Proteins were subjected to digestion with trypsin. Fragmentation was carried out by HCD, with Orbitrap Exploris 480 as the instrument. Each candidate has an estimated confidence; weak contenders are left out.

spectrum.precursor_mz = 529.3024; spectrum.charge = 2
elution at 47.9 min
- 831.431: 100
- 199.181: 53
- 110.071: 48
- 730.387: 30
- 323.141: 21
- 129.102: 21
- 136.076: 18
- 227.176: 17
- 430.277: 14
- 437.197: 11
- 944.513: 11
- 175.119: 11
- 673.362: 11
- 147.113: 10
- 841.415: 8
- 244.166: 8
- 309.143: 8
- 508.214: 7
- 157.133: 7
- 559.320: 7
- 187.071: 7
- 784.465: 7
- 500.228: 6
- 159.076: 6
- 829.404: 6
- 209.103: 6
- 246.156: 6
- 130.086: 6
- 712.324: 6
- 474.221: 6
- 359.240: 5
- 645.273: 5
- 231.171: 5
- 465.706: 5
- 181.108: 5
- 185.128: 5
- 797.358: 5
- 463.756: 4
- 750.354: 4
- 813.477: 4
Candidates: {"LLTGNEAIAR": "99%"}
PTMs: none
Chemical formula: C45H80N14O15
Precursor error: -2.4 ppm
Bonds covered: 9 of 9
Protein match: Indolepyruvate oxidoreductase subunit IorA (iorA, A0A857DFS6)
Residues: 4-13
Organism: Dehalobacter restrictus
Observed mass: 1056.590 Da
Matched peaks: {"internal AI-28": 157.133, "internal TG": 159.076, "y1": 175.119, "internal AI": 185.128, "a2": 199.181, "b2": 227.176, "y2": 246.156, "y3": 359.240, "y4": 430.277, "y9-18^2+": 463.756, "y5": 559.320, "y6": 673.362, "y7": 730.387, "y8": 831.431, "y9": 944.513}